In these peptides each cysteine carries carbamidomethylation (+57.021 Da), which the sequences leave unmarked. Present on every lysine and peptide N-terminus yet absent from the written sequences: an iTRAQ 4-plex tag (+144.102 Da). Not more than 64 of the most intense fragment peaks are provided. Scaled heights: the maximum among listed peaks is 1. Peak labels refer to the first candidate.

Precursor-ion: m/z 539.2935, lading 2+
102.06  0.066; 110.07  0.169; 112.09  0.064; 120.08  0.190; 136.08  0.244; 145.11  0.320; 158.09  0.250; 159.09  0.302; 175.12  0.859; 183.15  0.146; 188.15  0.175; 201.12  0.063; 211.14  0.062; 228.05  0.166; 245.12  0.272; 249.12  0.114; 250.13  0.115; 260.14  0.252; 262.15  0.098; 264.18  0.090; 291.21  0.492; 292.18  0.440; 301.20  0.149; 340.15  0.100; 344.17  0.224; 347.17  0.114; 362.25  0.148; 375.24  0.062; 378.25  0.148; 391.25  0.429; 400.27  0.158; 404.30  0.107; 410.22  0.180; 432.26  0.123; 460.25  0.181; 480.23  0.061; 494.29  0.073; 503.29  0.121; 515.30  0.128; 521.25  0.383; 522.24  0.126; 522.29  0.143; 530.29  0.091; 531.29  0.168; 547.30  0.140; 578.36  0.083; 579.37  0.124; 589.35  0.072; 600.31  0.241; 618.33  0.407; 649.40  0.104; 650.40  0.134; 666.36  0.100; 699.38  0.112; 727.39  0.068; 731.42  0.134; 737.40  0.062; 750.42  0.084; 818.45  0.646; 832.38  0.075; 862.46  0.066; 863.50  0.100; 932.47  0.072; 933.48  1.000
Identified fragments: 175.12 (y1 +R) | 547.30 (y4 +SVW) | 731.42 (y6 +LA) | 818.45 (y7 +S) | 260.14 (b1 +D) | 347.17 (b2 +S) | 460.25 (b3 +L) | 531.29 (b4 +A) | 158.09 (y1-NH3) | 344.17 (y2-NH3) | 600.31 (b5-H2O) | 699.38 (b6-H2O) | 432.26 (a3) | 503.29 (a4) | 530.29 (precursor-H2O++) | 112.09 (immonium R-NH3) | 159.09 (immonium W) | 145.11 (tag ion)
Candidates: {"DSLASVWR": "very strong"}
Formula: C45[13C]3H76N13[15N]O14
Monoisotopic mass: 1076.5736 Da
Matched intensity: 36%
Cleavages seen: 5 of 7
From protein: Testis-expressed protein 101 (Tex101, Q9JMI7)
Residues: 118-125
Organism: Mus musculus
Measured neutral mass: 1076.572 Da

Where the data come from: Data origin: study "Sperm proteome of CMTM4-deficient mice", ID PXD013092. The sample derives from Mus musculus. Sample conditions: material: sperm; itraq mix: Cmtm4 knockout and wild type. The protein sample was treated with trypsin for digestion. Run on Q Exactive.